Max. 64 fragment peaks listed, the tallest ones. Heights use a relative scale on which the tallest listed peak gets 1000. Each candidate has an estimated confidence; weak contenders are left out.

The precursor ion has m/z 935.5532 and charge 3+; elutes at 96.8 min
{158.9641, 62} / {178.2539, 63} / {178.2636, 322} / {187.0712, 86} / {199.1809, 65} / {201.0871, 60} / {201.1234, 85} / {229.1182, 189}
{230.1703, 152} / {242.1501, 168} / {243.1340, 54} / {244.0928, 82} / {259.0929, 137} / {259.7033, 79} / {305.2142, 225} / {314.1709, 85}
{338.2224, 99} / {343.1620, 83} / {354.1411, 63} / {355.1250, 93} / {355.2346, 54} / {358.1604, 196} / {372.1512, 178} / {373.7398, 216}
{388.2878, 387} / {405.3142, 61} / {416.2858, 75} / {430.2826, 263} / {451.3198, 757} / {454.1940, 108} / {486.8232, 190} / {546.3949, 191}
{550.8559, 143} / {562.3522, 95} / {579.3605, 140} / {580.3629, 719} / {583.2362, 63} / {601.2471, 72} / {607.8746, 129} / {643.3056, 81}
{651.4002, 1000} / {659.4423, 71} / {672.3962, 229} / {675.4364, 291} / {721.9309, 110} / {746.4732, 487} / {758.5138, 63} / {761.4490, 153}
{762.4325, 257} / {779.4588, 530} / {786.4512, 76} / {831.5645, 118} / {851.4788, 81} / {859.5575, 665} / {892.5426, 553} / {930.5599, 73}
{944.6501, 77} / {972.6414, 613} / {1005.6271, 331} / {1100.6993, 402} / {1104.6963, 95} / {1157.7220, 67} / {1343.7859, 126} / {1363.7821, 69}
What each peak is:
mz,ion
451.32,y1 +K[+304.2071]
580.36,y2 +E
651.40,y3 +A
779.46,y4 +Q
892.54,y5 +L
1005.63,y6 +I
1104.70,y7 +V
546.39,b2 +K[+304.2071]L
675.44,b3 +E
338.22,b3^2+
746.47,b4 +A
373.74,b4^2+
859.56,b5 +L
430.28,b5^2+
972.64,b6 +L
486.82,b6^2+
1100.70,b7 +Q
550.86,b7^2+
1157.72,b8 +G
579.36,b8^2+
607.87,b9^2+ +G
1343.79,b10 +E
672.40,b10^2+
721.93,b11^2+ +V
786.45,b12^2+ +E
562.35,y2-H2O
761.45,y4-H2O
762.43,y4-NH3
405.31,a1
831.56,a5
944.65,a6
187.07,internal-GE
201.09,internal-EA
201.12,internal-EV-CO
229.12,internal-EV
242.15,internal-LQ
243.13,internal-LE
244.09,internal-GGE
259.09,internal-EE
314.17,internal-LEA
343.16,internal-GGEV
355.23,internal-LLQ
358.16,internal-EVE
372.15,internal-QGGE
305.21,intact tag
Peptide: K[+304.2071]LEALLQGGEVEEVILQAEK[+304.2071]
Chance of being right: 0.90
Could also be: [+304.2071]-KLEALLQGGEVEEVILQAEK[+304.2071] - 0.05
Modifications: a TMTpro tag on K1 and a TMTpro tag on K20 | Monoisotopic mass: 2803.6192 Da | Protein: NADH dehydrogenase [ubiquinone] 1 alpha subcomplex subunit 5 (Ndufa5, Q9CPP6) | Organism: Mus musculus | Residues whose order the peaks leave open: K1-L2

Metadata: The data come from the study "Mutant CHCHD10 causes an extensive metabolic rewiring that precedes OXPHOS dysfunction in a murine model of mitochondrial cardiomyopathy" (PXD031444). Sampled organism(s): Mus musculus. Conditions of this sample: material: heart. Enzyme: trypsin. How were the spectra acquired? On Orbitrap Fusion Lumos, using HCD.